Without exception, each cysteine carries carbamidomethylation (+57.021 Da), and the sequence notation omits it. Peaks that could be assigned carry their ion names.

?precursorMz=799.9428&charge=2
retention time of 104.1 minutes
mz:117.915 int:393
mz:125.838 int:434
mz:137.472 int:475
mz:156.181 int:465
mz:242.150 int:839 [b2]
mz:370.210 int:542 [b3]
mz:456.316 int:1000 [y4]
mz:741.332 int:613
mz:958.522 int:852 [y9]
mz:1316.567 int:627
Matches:
1) LQQASLTGESQPVLK, probability 0.90
Elemental formula: C69H119N19O24; Mass error: +2.2 ppm; Bond coverage: 4 of 14; Measured neutral mass: 1597.871 Da; Stretches of unproven order: L1-Q2, A4-L6, T7-Q11, P12-K15

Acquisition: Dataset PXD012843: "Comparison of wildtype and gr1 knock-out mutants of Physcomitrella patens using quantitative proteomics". Organism of origin: Physcomitrium patens. Protease: trypsin. The instrument was Q Exactive, and the fragmentation method was HCD.